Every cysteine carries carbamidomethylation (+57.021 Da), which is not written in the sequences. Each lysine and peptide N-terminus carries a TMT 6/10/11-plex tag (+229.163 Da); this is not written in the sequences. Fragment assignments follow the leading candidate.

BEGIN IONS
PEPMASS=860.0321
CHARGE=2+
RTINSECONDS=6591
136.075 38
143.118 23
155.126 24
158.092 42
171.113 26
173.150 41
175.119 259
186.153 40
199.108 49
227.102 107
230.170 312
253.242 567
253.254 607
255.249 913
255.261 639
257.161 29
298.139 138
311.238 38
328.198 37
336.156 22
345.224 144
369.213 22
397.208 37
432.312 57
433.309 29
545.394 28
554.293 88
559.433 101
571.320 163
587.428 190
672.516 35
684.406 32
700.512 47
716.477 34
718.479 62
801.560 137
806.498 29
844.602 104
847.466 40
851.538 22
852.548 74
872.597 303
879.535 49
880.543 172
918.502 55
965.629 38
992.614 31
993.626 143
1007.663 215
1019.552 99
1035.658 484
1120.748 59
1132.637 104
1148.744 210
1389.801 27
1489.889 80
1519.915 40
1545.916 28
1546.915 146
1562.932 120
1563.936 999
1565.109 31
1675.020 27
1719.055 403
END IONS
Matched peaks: y1 at 175.119 | y3 at 345.224 | y5 at 571.320 | y6 at 684.406 | y7 at 847.466 | y8 at 918.502 | y9 at 1019.552 | y10 at 1132.637 | b1 at 587.428 | b2 at 700.512 | b3 at 801.560 | b4 at 872.597 | b5 at 1035.658 | b6 at 1148.744 | y1-NH3 at 158.092 | y2-NH3 at 257.161 | y3-NH3 at 328.198 | y5-NH3 at 554.293 | a1 at 559.433 | a2 at 672.516 | a4 at 844.602 | a5 at 1007.663 | a6 at 1120.748 | precursor at 1719.055 | int(PEA) at 298.139 | int(TAY) at 336.156 | int(PEAV) at 397.208 | imm(Y) at 136.075 | intact tag at 230.170
Proposed peptide: KITAYIPEAVR (secure)
Modified residues: only the fixed ones; Formula: C74[13C]8H137N17[15N]2O20; Mass error: +0.0 ppm; Bond coverage: 8 of 10; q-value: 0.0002; Source protein: Vitellogenin (MGAL_10B083961, A0A8B6F3S5); Organism: Mytilus galloprovincialis

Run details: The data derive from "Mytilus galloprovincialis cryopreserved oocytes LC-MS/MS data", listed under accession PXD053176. The sample material stems from Mytilus galloprovincialis. Conditions of this sample: material: oocytes; multiplexed conditions: seawater control, DMSO 1.5 M, ethylene glycol 1.5 M, each cryoprotectant with flash freezing or monitored slow freezing; fraction: 7. The peptides come from proteins digested with trypsin. Note that the instrument was LTQ Orbitrap Elite.